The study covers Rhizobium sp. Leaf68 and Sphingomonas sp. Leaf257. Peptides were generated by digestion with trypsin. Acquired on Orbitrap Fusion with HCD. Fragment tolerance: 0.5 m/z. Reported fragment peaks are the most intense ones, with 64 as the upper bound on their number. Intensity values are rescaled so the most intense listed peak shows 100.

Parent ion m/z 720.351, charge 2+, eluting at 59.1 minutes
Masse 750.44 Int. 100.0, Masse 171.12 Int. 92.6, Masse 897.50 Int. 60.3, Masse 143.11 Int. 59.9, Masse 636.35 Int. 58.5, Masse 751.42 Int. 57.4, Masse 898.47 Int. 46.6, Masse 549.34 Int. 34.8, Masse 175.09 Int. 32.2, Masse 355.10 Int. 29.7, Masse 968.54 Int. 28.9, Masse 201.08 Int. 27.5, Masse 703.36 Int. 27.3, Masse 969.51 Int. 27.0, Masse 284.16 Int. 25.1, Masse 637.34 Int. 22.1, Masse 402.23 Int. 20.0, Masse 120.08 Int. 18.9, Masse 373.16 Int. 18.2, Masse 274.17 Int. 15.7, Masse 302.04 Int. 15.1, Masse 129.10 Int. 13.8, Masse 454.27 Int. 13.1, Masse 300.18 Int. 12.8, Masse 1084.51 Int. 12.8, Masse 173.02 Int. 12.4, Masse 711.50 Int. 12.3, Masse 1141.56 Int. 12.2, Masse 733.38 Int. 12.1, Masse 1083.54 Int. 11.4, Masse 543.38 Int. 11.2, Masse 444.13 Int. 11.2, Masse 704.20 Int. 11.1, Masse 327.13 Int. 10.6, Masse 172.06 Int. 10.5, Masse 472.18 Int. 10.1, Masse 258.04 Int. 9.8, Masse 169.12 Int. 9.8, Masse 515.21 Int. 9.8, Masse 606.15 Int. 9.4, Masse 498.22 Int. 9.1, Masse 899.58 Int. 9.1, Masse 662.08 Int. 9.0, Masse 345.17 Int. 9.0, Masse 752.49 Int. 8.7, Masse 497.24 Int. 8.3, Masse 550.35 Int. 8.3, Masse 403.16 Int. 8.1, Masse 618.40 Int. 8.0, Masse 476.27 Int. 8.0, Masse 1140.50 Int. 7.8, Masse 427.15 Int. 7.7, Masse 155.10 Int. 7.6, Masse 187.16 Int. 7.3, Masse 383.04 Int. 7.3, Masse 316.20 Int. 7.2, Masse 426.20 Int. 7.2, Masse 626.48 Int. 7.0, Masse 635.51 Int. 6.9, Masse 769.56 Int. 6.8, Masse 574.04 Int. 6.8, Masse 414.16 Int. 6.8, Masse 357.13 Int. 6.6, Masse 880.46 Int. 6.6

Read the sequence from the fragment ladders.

The precursor ion at m/z 720.351 carries charge 2+, so its neutral mass is 1438.687 Da.

y series from the C-terminal end, starting value H2O + H+ (19.018):
y1 175.09: +156.07 = R
y2 274.17: +99.08 = V
y3 402.23: +128.06 = K/Q
y4 549.34: +147.11 = F
y5 636.35: +87.01 = S
y6 750.44: +114.09 = N
y7 897.50: +147.06 = F
y8 968.54: +71.04 = A
y9 1083.54: +115.00 = D
y10 1140.50: +56.96 = G
Subtract the last y ion from the whole peptide (MH+): 299.19 = possibly L/I + W (order not shown)

b series | from N-terminus | start H+ (1.007):
b2 171.12: +170.11 = possibly A + V, or G + L/I (order not shown)
b3 300.18: +129.06 = E
b4 357.13: +56.95 = G
b5 472.18: +115.05 = D
b6 543.38: +71.20 = A

Together the steps give [170.11 Da]EGDAFNSF(K/Q)VR, with each open stretch written as its mass.

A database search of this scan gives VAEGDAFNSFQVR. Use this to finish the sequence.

170.11 = VA (calculated 170.106)
Peptide mass: 1438.684 Da (calculated).

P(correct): 0.99
Peak assignments:
immonium F: 120.08
a2: 143.11
b2: 171.12
y1: 175.09
y2: 274.17
b3: 300.18
b4: 357.13
y3: 402.23
a5: 444.13
b5-H2O: 454.27
b5: 472.18
a6: 515.21
b6: 543.38
y4: 549.34
y4 isotope: 550.35
y5-H2O: 618.40
y11-H2O++: 626.48
y11++: 635.51
y5: 636.35
y5 isotope: 637.34
precursor-H2O++: 711.50
y6-NH3: 733.38
y6: 750.44
y6 isotope: 751.42
y7-NH3: 880.46
y7: 897.50
y8: 968.54
y9: 1083.54
y10: 1140.50